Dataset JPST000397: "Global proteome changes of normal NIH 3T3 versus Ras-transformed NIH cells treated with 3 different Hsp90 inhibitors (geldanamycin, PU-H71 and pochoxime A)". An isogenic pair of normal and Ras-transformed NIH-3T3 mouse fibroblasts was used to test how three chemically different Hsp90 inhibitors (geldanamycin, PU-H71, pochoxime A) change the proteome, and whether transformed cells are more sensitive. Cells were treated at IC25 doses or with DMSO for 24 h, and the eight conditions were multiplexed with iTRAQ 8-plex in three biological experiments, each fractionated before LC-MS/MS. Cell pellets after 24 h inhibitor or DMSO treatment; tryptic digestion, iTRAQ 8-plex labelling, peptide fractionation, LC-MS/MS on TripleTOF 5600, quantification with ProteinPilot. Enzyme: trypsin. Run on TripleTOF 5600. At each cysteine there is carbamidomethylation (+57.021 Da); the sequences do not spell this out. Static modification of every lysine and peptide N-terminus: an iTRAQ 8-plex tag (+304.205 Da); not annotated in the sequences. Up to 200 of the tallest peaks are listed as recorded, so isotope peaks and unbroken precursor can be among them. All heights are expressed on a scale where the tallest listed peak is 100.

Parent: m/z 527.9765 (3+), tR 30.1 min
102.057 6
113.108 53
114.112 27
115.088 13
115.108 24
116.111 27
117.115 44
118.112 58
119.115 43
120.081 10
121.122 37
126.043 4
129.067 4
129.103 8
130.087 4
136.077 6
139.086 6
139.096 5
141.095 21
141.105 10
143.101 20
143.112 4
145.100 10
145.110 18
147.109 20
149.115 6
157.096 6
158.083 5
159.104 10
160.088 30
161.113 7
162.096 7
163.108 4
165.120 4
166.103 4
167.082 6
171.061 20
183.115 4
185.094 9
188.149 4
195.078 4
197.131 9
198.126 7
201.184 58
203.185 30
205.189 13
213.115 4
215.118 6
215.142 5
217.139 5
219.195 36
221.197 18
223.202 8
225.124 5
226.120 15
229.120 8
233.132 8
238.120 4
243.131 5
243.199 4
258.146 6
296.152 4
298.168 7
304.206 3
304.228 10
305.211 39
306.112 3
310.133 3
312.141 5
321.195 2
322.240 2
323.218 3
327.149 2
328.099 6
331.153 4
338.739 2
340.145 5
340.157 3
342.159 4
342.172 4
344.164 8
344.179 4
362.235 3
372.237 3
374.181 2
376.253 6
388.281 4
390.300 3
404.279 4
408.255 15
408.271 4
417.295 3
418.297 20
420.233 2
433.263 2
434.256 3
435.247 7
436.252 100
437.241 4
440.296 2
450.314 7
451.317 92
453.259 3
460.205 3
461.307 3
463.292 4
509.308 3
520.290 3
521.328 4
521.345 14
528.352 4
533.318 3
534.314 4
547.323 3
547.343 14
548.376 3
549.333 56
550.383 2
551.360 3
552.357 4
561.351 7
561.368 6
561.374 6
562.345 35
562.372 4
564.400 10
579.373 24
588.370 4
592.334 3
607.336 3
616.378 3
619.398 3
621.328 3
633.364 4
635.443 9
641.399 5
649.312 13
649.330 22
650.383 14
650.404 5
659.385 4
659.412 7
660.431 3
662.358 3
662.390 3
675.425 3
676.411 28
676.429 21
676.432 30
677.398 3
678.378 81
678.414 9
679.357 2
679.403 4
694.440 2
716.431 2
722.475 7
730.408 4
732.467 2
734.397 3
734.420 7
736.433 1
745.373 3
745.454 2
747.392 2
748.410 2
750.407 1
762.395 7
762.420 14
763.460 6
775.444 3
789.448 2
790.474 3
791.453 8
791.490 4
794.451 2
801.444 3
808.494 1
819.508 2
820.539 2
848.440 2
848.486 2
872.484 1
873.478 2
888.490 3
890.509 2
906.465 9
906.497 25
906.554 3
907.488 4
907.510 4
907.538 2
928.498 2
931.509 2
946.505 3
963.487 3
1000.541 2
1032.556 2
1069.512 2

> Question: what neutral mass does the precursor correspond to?
First m/z − 1.00728, then × 3: 1580.908 Da.

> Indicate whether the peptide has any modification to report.
The answer is no.

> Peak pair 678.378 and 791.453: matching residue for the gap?
Observed 113.075, residue mass 113.084, matched to leucine or isoleucine (L/I).

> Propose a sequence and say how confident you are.
MLEIDPQK [99%]

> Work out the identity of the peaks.
y1 +K	451.317
y2 +Q	579.373
y3 +P	676.429
b1 +M	436.252
b2 +L	549.333
b3 +E	678.378
b4 +I	791.453
b5 +D	906.497
y2-H2O	561.368
y2-NH3	562.345
y3-NH3	659.412
b5-H2O	888.490
a1	408.255
a2	521.345
a3	650.383
tag ion	305.211
reporter ion	113.108
reporter ion	114.112
reporter ion	115.108
reporter ion	116.111
reporter ion	117.115
reporter ion	118.112
reporter ion	119.115
reporter ion	121.122
y2-H2O M+1	562.372

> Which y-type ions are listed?
y1, y2 and y3.

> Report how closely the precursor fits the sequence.
m/z calculated: 527.9759. Resulting error: +1.2 ppm.